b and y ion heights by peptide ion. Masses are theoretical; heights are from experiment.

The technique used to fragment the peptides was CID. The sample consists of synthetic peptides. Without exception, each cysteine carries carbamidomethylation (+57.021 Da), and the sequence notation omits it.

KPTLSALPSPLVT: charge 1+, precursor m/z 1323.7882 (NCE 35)
429.271 2 y4
440.287 1 b4
516.303 1 y5
527.319 1 b5
598.356 3 b6
613.356 9 y6
711.440 61 b7
726.440 5 y7
797.477 1 y8
808.493 3 b8
884.509 1 y9
895.525 18 b9
992.578 1 b10
997.593 1 y10
1098.641 5 y11
1105.662 14 b11
1195.693 3 y12
1204.730 100 b12

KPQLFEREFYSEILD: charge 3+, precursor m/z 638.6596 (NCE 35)
226.155 1 b2
234.152 1 b4^2
247.129 4 y2
354.214 1 b3
360.213 1 y3
372.208 1 b6^2
450.259 1 b7^2
467.298 1 b4
489.255 1 y4
514.780 1 b8^2
576.288 1 y5
588.314 3 b9^2
614.366 1 b5
669.846 1 b10^2
713.362 1 b11^2
724.341 1 y11^2
739.351 1 y6
743.409 1 b6
777.883 17 b12^2
834.425 100 b13^2
844.912 1 y13^2
886.419 1 y7
890.967 49 b14^2
893.438 1 y14^2
899.510 1 b7
1015.462 1 y8
1028.552 1 b8
1171.563 1 y9
1175.621 1 b9
1300.606 1 y10
1338.684 1 b10
1425.716 1 b11
1554.759 1 b12

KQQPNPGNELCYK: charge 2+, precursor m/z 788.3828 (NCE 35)
257.161 8 b2
310.176 7 y2
347.188 1 b6^2
385.219 9 b3
442.203 2 y7^2
470.207 13 y3
482.272 1 b4
497.241 2 b9^2
547.750 1 y9^2
553.783 1 b10^2
583.291 12 y4
596.277 24 y10^2
596.315 24 b5
633.798 1 b11^2
660.306 4 y11^2
693.368 1 b6
712.333 5 y5
715.330 23 b12^2
724.335 17 y12^2
750.389 4 b7
826.376 4 y6
864.432 3 b8
883.398 5 y7
980.451 50 y8
993.475 9 b9
1094.494 7 y9
1106.559 8 b10
1191.546 100 y10
1266.590 9 b11
1319.605 9 y11
1429.653 7 b12
1447.663 2 y12

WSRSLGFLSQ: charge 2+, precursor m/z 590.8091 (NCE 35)
234.108 41 y2
274.119 3 b2
344.182 1 b6^2
347.193 14 y3
417.716 1 b7^2
430.220 8 b3
454.253 1 y8^2
474.259 7 b8^2
494.261 8 y4
497.769 2 y9^2
517.252 14 b4
517.775 14 b9^2
551.282 18 y5
630.336 41 b5
664.366 3 y6
687.357 13 b6
751.398 7 y7
834.426 41 b7
907.500 6 y8
947.510 100 b8
994.532 5 y9
1034.542 60 b9

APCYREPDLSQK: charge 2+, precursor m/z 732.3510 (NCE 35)
275.171 3 y2
329.128 3 b3
344.187 2 y6^2
362.203 10 y3
389.171 1 b6^2
475.287 55 y4
492.191 1 b4
495.211 2 b8^2
551.753 3 b9^2
568.291 3 y9^2
590.314 1 y5
595.269 3 b10^2
648.292 23 b5
648.306 23 y10^2
659.298 8 b11^2
687.367 25 y6
696.832 24 y11^2
777.335 24 b6
816.410 4 y7
874.388 2 b7
972.511 7 y8
989.415 100 b8
1102.499 23 b9
1135.574 7 y9
1189.531 13 b10
1295.605 4 y10
1317.589 13 b11
1392.658 1 y11

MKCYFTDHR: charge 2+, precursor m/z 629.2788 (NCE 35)
260.143 12 b2
292.122 1 b4^2
312.178 91 y2
338.164 1 y5^2
420.173 19 b3
427.205 5 y3
499.711 14 y7^2
528.253 15 y4
542.223 6 b8^2
563.759 13 y8^2
583.237 11 b4
675.321 21 y5
730.305 9 b5
831.353 4 b6
838.384 32 y6
946.380 100 b7
998.415 58 y7
1083.439 8 b8
1126.510 1 y8

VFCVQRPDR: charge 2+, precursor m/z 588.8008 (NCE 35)
175.119 16 y1
247.144 6 b2
272.154 1 y4^2
290.146 1 y2
336.183 2 y5^2
385.717 6 y6^2
387.199 28 y3
407.175 16 b3
444.231 1 b7^2
465.732 13 y7^2
501.745 2 b8^2
506.243 3 b4
539.267 16 y8^2
543.300 46 y4
634.302 3 b5
671.358 2 y5
770.427 3 y6
790.403 25 b6
887.456 1 b7
930.457 3 y7
1002.483 100 b8
1077.526 1 y8

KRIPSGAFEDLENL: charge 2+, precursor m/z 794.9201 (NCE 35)
246.145 4 y2
285.203 5 b2
375.187 2 y3
398.287 8 b3
429.253 1 b8^2
488.271 5 y4
493.775 4 b9^2
495.340 2 b4
551.288 12 b10^2
582.372 3 b5
603.298 2 y5
607.830 13 b11^2
639.394 4 b6
672.351 49 b12^2
710.431 15 b7
729.373 100 b13^2
732.341 3 y6
857.499 11 b8
879.409 2 y7
950.447 1 y8
986.542 21 b9
1007.468 1 y9
1094.500 1 y10
1101.569 49 b10
1191.553 11 y11
1214.653 18 b11
1304.637 4 y12
1343.695 16 b12
1457.738 1 b13
1460.738 6 y13

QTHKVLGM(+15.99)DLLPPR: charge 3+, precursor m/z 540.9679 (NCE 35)
175.119 6 y1
184.090 1 b3^2
185.116 4 y3^2
230.114 1 b2
241.658 2 y4^2
248.137 1 b4^2
272.172 4 y2
297.672 2 b5^2
298.200 2 y5^2
354.214 4 b6^2
367.172 2 b3
369.224 66 y3
429.231 4 y7^2
456.242 6 b8^2
457.742 5 y8^2
482.309 39 y4
495.267 5 b4
514.284 100 y9^2
563.818 5 y10^2
570.298 6 b10^2
594.336 5 b5
595.393 15 y5
626.840 9 b11^2
627.866 11 y11^2
675.366 11 b12^2
696.395 30 y12^2
707.420 3 b6
710.420 15 y6
746.919 6 y13^2
764.441 1 b7
857.455 1 y7
911.477 1 b8
914.476 3 y8
1026.504 1 b9
1027.560 1 y9
1126.629 1 y10
1139.588 1 b10
1252.672 1 b11

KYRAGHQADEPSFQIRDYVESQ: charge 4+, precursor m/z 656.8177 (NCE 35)
234.108 41 y2
238.466 1 b6^3
260.156 1 b4^2
281.152 2 b7^3
292.166 1 b2
343.174 1 b9^3
357.196 2 b6^2
363.151 24 y3
386.188 1 b10^3
418.539 1 b11^3
421.225 4 b7^2
447.550 1 b12^3
448.267 2 b3
456.744 4 b8^2
462.219 10 y4
496.572 3 b13^3
505.251 3 y8^2
514.257 15 b9^2
519.304 1 b4
539.259 14 b14^3
569.280 4 y9^2
576.953 10 b15^3
578.778 14 b10^2
625.283 10 y5
627.305 3 b11^2
628.987 37 b16^3
642.815 10 y10^2
667.329 10 b17^3
670.821 7 b12^2
683.648 2 y17^3
702.656 1 y18^3
713.384 3 b6
721.684 100 b18^3
726.335 7 y19^3
734.857 3 y12^2
740.310 8 y6
744.355 9 b13^2
778.368 13 y20^3
797.721 7 b20^3
808.384 15 b14^2
832.723 7 y21^3
841.443 4 b7
856.892 4 y14^2
892.410 2 y15^2
896.411 6 y7
912.480 18 b8
942.977 1 b16^2
956.440 1 y16^2
1000.490 2 b17^2
1009.495 3 y8
1027.507 1 b9
1053.480 2 y18^2
1082.022 3 b18^2
1131.556 1 b19^2
1137.553 1 y9
1156.549 2 b10
1196.078 1 b20^2
1248.581 1 y21^2
1253.602 1 b11
1284.622 1 y10